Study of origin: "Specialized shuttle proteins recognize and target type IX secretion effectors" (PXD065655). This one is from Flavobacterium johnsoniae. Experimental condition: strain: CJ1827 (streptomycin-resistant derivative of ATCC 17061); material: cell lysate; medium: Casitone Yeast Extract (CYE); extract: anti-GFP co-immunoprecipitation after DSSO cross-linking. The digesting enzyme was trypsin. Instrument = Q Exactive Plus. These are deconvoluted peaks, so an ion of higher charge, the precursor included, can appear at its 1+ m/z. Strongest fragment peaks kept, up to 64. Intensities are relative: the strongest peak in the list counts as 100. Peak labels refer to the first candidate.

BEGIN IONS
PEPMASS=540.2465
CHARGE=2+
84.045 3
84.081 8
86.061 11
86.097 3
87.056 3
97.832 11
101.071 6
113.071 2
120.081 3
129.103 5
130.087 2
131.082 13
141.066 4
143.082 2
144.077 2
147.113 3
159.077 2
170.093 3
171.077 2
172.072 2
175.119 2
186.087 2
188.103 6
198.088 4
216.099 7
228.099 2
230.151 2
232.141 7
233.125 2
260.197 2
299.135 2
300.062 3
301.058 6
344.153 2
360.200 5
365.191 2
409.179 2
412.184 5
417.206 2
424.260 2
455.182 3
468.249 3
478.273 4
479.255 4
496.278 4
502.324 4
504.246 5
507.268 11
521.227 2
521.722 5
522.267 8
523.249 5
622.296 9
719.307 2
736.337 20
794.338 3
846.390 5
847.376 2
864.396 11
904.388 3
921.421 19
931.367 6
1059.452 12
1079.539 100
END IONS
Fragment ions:
  175.119 y1 +R
  232.141 y2 +G
  360.200 y3 +Q
  507.268 y4 +F
  622.296 y5 +D
  736.337 y6 +N
  864.396 y7 +Q
  921.421 y8 +G
  159.077 b1 +(+57.02)-T
  216.099 b2 +G
  344.153 b3 +Q
  719.307 y6-NH3
  846.390 y7-H2O
  847.376 y7-NH3
  904.388 y8-NH3
  198.088 b2-H2O
  131.082 a1
  188.103 a2
  84.045 immonium Q-NH3
  87.056 immonium N
  101.071 immonium Q
  120.081 immonium F
Putative peptide: (+57.02)-TGQNDFQGR
Estimated probability: 80%
Neutral mass: 1078.478 Da